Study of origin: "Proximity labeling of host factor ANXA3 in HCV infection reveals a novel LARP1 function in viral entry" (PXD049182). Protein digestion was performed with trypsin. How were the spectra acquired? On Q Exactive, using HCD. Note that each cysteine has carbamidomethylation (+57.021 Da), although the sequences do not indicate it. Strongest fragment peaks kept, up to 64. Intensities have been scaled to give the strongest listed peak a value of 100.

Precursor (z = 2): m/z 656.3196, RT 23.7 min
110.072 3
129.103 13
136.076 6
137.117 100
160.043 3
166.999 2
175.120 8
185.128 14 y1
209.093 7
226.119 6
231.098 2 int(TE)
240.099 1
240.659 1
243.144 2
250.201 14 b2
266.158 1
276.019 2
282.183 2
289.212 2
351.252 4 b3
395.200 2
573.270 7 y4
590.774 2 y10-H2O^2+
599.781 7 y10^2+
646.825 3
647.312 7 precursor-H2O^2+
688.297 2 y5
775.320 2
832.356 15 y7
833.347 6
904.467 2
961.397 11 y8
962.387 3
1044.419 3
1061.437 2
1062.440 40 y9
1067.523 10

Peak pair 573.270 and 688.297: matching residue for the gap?
The gap amounts to 115.027; the matching residue is aspartate (D) at residue mass 115.027.

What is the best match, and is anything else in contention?
LK(+8)TEGSDLCDR(+10)
Est. probability: 99%

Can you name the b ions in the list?
b2 and b3.